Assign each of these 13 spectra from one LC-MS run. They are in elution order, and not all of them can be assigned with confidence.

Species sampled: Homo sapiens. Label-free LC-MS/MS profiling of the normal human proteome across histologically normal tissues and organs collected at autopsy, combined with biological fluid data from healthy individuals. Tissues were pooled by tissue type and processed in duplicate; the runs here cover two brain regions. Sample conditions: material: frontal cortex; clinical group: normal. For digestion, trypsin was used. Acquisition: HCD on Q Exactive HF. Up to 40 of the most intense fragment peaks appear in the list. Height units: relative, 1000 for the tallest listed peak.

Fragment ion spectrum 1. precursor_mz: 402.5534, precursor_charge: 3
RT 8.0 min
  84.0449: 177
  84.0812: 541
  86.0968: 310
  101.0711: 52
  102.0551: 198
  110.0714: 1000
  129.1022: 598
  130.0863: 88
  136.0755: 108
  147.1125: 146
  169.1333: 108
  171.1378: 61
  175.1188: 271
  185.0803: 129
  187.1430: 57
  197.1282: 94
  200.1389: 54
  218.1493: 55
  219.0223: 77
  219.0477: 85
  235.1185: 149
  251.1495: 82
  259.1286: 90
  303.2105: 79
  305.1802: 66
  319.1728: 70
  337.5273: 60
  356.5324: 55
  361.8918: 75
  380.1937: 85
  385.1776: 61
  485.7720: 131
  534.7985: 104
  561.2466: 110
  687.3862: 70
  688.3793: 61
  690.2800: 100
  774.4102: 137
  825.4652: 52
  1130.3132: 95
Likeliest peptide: HPPVSPGRTEK isolated at M+1
Match probability: 0.85
Runners-up: n/a
Fragment matches:
- 84.04: immonium E-18
- 84.08: immonium K-17
- 102.06: immonium E
- 110.07: immonium H
- 129.10: y1-18
- 130.09: y1-17
- 147.11: y1
- 235.12: b2
- 259.13: y2-17
- 356.53: y10(3+)
- 485.77: y9(2+)
- 687.39: y6
- 774.41: y7

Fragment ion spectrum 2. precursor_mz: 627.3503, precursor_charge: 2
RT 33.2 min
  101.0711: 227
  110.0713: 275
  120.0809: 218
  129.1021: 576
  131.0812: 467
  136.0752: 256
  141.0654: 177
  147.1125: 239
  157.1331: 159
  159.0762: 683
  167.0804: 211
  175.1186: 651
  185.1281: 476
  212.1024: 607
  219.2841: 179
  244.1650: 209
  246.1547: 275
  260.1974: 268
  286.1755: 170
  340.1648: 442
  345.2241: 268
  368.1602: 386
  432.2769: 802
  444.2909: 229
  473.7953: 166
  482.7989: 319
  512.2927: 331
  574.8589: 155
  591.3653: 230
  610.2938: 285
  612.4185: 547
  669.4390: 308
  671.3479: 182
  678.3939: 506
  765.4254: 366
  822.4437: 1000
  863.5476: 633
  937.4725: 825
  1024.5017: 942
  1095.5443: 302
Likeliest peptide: ASAQVVM(+15.99)PPIPK
Match probability: 0.15
Runners-up: (+57.02)-GGQDNIPVLKR (0.15); GGQD(+57.02)NIPVLKR (0.05)
Fragment matches under the best match:
- 101.07: immonium Q
- 129.10: y1-18
- 131.08: a2
- 141.07: b2-18
- 147.11: y1
- 159.08: b2
- 212.10: b3-18
- 244.17: y2
- 340.16: b4-18

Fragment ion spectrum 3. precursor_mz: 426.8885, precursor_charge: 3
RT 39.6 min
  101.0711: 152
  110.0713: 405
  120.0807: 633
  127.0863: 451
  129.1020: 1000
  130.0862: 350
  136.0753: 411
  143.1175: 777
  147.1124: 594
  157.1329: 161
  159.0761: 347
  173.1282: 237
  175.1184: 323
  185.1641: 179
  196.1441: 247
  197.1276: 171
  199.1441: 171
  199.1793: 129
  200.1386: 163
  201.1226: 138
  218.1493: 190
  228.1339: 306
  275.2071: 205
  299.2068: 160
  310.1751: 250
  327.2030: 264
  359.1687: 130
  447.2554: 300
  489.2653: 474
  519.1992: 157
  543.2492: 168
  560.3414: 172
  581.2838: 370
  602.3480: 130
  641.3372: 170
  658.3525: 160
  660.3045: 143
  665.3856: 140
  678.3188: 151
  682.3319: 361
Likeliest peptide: (+57.02)-PFGC(+57.02)VTLGDKK
Match probability: 0.75
Runners-up: n/a
Fragment matches:
- 120.08: immonium F
- 127.09: a1
- 129.10: y1-18
- 130.09: y1-17
- 147.11: y1
- 275.21: y2
- 359.17: b3
- 447.26: y4
- 489.27: y9(2+)
- 519.20: b4
- 560.34: y5

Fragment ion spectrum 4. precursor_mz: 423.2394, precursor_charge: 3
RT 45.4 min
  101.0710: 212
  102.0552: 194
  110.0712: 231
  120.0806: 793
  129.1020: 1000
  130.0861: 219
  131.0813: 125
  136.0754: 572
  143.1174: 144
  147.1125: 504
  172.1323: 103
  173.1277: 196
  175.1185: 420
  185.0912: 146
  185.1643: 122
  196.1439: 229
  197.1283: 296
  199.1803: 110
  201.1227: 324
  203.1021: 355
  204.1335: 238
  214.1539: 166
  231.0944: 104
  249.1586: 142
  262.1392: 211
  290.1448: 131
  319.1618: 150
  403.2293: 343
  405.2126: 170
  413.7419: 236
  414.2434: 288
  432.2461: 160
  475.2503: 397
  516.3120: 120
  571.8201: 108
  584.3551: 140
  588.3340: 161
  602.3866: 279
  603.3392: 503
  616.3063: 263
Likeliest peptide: YKQIFLGGVDK
Match probability: 0.85
Runners-up: n/a
Fragment matches:
- 101.07: immonium Q
- 120.08: immonium F
- 129.10: y1-18
- 130.09: y1-17
- 136.08: immonium Y
- 147.11: y1
- 262.14: y2
- 475.25: y5
- 588.33: y6

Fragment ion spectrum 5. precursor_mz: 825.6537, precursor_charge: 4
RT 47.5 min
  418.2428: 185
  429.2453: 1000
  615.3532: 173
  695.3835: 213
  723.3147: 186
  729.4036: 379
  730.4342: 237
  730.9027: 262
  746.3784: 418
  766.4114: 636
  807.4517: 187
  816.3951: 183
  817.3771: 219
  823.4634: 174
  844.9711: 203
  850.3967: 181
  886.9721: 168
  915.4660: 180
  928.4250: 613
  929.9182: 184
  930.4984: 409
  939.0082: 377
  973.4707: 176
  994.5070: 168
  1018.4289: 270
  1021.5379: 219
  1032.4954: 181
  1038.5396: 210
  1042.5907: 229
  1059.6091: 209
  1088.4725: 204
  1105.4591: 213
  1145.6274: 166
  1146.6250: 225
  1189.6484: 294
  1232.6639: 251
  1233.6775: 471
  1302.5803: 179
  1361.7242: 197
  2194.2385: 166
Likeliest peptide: STPKEDDSSASTSQSTRAASIFGGAKPVDTAAR isolated at M+3
Match probability: 0.60
Runners-up: STPKEDDSSASTSQ(+0.98)STRAASIFGGAKPVDTAAR isolated at M+2 (0.30)
Either deamidation, or the instrument picked a heavier isotope.
Fragment matches under the best match:
- 418.24: y4
- 429.25: y8(2+)
- 695.38: y14(2+)
- 730.90: y15(2+)
- 766.41: y16(2+)
- 1018.43: b10
- 1105.46: b11
- 1189.65: y12

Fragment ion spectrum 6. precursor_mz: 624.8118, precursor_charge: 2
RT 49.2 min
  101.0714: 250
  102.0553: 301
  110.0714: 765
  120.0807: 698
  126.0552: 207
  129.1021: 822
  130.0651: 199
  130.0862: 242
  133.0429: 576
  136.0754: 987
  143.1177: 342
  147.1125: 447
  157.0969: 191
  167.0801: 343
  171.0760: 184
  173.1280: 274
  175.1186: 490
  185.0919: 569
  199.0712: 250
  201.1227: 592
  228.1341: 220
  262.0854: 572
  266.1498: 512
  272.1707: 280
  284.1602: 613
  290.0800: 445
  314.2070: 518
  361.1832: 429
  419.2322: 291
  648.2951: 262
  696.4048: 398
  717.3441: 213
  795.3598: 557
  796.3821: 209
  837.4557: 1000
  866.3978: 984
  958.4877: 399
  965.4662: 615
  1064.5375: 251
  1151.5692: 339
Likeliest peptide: PSVVAFTADGER
Match probability: 0.99
Runners-up: n/a
Fragment matches:
- 102.06: immonium E
- 120.08: immonium F
- 157.10: a2
- 167.08: b2-18
- 175.12: y1
- 185.09: b2
- 266.15: b3-18
- 284.16: b3
- 361.18: y3
- 648.30: y6
- 795.36: y7
- 866.40: y8
- 965.47: y9
- 1064.54: y10
- 1151.57: y11

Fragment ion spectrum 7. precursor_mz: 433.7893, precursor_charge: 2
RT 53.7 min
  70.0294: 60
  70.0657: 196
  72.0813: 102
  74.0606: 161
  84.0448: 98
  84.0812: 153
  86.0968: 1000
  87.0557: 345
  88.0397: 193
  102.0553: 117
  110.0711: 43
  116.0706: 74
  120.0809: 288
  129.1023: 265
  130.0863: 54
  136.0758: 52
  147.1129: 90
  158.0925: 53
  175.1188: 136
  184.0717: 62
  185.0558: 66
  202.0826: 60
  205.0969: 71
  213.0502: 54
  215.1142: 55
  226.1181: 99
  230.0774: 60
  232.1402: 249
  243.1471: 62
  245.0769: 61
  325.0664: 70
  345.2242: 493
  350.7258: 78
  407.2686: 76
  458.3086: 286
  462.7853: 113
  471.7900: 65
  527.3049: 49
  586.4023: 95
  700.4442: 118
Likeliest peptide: not identified

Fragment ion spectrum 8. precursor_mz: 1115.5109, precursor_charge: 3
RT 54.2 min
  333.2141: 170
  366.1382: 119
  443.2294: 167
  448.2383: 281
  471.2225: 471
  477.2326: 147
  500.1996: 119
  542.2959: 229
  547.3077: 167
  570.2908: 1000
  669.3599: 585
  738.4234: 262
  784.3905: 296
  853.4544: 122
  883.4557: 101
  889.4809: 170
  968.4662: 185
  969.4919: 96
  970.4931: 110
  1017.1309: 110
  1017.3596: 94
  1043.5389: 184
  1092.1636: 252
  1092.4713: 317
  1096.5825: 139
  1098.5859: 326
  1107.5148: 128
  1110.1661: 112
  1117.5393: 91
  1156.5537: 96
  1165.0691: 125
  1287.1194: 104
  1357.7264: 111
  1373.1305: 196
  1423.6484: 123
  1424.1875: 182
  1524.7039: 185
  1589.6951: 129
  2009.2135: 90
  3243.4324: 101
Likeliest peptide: APESDTGDEDQDQERDTVFLKDN(+0.98)HLAIER
Match probability: 0.60
Runners-up: n/a
Fragment matches:
- 500.20: b5
- 738.42: y6
- 853.45: y7
- 968.47: y8
- 970.49: y16-17(2+)
- 1017.36: b10
- 1096.58: y9

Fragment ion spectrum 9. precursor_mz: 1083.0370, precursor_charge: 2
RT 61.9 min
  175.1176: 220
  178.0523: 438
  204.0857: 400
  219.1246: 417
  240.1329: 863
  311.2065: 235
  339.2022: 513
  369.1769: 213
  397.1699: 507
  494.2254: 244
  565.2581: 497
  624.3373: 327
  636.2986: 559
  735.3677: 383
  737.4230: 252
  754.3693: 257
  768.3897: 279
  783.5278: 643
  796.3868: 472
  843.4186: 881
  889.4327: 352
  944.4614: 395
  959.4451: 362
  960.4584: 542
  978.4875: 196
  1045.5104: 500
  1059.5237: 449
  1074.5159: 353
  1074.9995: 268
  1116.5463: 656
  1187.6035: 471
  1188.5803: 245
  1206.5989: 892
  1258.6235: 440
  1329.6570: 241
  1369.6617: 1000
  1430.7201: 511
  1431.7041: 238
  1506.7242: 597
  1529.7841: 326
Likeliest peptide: Q(-17.03)ADVPAAVTAAAATTPAAEDAAAK
Match probability: 0.60
Runners-up: n/a
Fragment matches:
- 240.13: int(PAA)
- 339.20: int(VPAA)
- 369.18: a4
- 397.17: b4
- 494.23: b5
- 565.26: b6
- 636.30: b7
- 735.37: b8
- 843.42: y9
- 889.43: b10-18
- 944.46: y10
- 978.49: b11
- 1045.51: y11
- 1074.52: precursor-17(2+)
- 1116.55: y12
- 1187.60: y13
- 1258.62: y14
- 1329.66: y15
- 1430.72: y16
- 1529.78: y17

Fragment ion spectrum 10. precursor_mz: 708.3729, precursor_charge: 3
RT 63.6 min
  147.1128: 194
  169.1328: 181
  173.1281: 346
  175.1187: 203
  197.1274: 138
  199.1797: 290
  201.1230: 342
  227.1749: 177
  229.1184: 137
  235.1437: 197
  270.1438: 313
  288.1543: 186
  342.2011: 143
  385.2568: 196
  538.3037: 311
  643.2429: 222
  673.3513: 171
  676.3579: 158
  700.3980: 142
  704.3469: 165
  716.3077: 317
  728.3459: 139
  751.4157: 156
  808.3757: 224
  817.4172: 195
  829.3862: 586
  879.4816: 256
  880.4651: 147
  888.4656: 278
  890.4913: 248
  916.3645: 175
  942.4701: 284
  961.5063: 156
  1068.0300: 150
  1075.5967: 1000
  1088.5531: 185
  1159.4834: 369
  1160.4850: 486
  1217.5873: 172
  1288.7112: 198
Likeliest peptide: DAAPALGPLSSSPLATPSPSGTK isolated at M+1
Match probability: 0.40
Runners-up: n/a
Fragment matches:
- 147.11: y1
- 288.15: y3-17
- 673.35: y7

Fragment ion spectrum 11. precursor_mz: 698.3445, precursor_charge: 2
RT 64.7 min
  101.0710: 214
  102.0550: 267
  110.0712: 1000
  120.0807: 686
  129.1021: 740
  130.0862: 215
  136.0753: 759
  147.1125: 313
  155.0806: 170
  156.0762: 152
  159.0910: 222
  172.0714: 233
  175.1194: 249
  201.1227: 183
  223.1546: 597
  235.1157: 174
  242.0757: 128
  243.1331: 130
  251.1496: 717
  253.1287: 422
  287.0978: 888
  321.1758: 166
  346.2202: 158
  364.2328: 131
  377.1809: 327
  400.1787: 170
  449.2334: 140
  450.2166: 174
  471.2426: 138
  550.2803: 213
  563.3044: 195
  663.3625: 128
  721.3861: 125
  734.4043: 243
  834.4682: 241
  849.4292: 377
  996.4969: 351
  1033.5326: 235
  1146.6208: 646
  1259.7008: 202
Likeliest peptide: (+57.02)-GGDLFDAITSTNK
Match probability: 0.70
Runners-up: n/a
Fragment matches:
- 120.08: immonium F
- 129.10: y1-18
- 130.09: y1-17
- 147.11: y1
- 172.07: b2
- 287.10: b3
- 400.18: b4
- 449.23: y4
- 550.28: y5
- 663.36: y6
- 734.40: y7
- 849.43: y8
- 996.50: y9

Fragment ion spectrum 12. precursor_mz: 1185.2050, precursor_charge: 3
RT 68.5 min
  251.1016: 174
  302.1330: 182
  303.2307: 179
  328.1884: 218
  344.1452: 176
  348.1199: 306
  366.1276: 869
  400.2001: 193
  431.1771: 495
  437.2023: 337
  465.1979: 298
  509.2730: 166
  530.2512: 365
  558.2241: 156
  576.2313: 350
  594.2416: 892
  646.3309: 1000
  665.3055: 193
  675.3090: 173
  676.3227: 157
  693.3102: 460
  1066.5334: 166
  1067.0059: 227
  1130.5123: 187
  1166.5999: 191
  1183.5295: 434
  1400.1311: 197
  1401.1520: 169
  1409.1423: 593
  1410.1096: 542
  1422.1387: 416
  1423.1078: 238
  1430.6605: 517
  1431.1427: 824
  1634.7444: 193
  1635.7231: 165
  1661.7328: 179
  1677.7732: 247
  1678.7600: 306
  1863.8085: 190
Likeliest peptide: YSDVEVPASVTGYSFASDGDSGTC(+57.02)SPLRHSFQ(+0.98)K isolated at M+1
Match probability: 0.40
Runners-up: YSDVEVPASVTGYSFASDGDSGTC(+57.02)SPLRHSFQK isolated at M+2 (0.20)
Either deamidation, or the instrument picked a heavier isotope.
Fragment matches under the best match:
- 251.10: b2
- 302.13: int(SDV)
- 328.19: int(VEV)
- 344.15: int(DVE)
- 348.12: b3-18
- 366.13: b3
- 431.18: int(SDVE)
- 437.20: a4
- 465.20: b4
- 576.23: b5-18
- 594.24: b5
- 675.31: b6-18
- 693.31: b6
- 1130.51: y32(3+)
- 1422.14: y27-17(2+)
- 1430.66: y27(2+)
- 1677.77: y15

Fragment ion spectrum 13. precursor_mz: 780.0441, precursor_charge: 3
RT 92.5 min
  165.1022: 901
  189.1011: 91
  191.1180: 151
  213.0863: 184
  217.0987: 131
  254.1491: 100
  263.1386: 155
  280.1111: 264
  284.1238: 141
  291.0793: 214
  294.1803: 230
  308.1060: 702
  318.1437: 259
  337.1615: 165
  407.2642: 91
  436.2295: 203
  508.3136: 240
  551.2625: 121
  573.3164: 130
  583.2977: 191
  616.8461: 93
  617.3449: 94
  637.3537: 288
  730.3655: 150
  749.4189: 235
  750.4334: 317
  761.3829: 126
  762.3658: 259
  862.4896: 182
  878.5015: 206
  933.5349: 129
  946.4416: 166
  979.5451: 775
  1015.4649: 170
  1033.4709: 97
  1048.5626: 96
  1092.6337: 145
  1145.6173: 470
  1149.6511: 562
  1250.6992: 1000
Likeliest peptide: (+57.02)-AAHVFFTDSC(+57.02)PDALFNELVK
Match probability: 0.35
Runners-up: AAH(+57.02)VFFTDSC(+57.02)PDALFNELVK (0.35)
The peaks do not settle the modification site.
Fragment matches under the best match:
- 284.12: int(PDA)
- 337.16: b3
- 436.23: b4
- 573.32: y10(2+)
- 583.30: b5
- 730.37: b6
- 749.42: y6
- 933.53: y8
- 946.44: b8
- 1015.46: b9-18
- 1033.47: b9
- 1048.56: y9
- 1145.62: y10